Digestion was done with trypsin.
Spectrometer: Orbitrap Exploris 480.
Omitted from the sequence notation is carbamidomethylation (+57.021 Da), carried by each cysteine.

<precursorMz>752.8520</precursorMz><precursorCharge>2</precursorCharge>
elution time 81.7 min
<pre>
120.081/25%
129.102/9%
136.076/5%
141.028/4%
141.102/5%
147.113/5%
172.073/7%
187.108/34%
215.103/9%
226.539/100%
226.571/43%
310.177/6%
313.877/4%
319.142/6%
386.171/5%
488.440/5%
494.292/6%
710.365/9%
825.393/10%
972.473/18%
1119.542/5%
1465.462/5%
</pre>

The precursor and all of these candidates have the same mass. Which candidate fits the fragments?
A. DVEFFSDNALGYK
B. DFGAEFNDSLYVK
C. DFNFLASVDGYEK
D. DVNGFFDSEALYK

D. Matched ions (b and y): 3 for A, 1 for B, 1 for C and 9 for D.

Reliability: 99%
Annotated peaks: 147.113 y(1), 310.177 y(2), 494.292 y(4), 710.365 y(6), 825.393 y(7), 972.473 y(8), 1119.542 y(9), 215.103 b(2), 386.171 b(4), 129.102 y(1)-H2O, 187.108 a(2), 172.073 int NG, 319.142 int NGF, 120.081 imm. F, 136.076 imm. Y